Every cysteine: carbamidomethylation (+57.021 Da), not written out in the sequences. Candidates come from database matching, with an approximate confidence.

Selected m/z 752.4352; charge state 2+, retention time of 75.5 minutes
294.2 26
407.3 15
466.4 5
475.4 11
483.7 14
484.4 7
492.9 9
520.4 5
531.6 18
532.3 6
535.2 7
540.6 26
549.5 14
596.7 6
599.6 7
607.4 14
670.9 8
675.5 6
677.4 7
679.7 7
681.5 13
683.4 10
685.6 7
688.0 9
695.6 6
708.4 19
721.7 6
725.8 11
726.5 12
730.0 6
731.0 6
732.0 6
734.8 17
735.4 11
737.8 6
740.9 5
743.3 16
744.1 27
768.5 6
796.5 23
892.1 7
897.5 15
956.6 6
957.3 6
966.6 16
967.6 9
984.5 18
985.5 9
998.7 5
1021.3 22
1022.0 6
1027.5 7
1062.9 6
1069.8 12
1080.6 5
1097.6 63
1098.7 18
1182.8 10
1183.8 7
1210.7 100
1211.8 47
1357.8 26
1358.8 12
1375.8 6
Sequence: GRLNNQITSIIFK (confidence 0.99)
Modifications: none
Monoisotopic mass: 1502.8569 Da
Precursor mass error: -0.7 ppm
Intensity explained: 59%
Precursor neutral mass: 1502.856 Da
Order not fixed by the main ion series: G1-N4
Fragment annotation:
294.2 26 y2
407.3 15 y3
466.4 5 n/a
475.4 11 y8++
483.7 14 n/a
484.4 7 n/a
492.9 9 b9++
520.4 5 y4
531.6 18 n/a
532.3 6 y9++
535.2 7 n/a
540.6 26 n/a
549.5 14 b10++
596.7 6 n/a
599.6 7 n/a
607.4 14 y5
670.9 8 n/a
675.5 6 n/a
677.4 7 n/a
679.7 7 n/a
681.5 13 n/a
683.4 10 b6
685.6 7 n/a
688.0 9 n/a
695.6 6 n/a
708.4 19 y6
721.7 6 n/a
725.8 11 n/a
726.5 12 n/a
730.0 6 n/a
731.0 6 n/a
732.0 6 n/a
734.8 17 n/a
735.4 11 n/a
737.8 6 n/a
740.9 5 n/a
743.3 16 p-H2O++
744.1 27 n/a
768.5 6 a7
796.5 23 b7
892.1 7 n/a
897.5 15 b8
956.6 6 a9
957.3 6 n/a
966.6 16 b9-H2O
967.6 9 b9-H2O isotope
984.5 18 b9
985.5 9 b9 isotope
998.7 5 n/a
1021.3 22 n/a
1022.0 6 n/a
1027.5 7 n/a
1062.9 6 n/a
1069.8 12 n/a
1080.6 5 b10-NH3
1097.6 63 b10
1098.7 18 b10 isotope
1182.8 10 n/a
1183.8 7 n/a
1210.7 100 b11
1211.8 47 b11 isotope
1357.8 26 b12
1358.8 12 b12 isotope
1375.8 6 n/a

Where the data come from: organism=Staphylococcus aureus subsp. aureus str. Newman. The protein sample was treated with trypsin for digestion. Acquired with CID fragmentation. Fragment masses are of low resolution, good to about 0.5 m/z.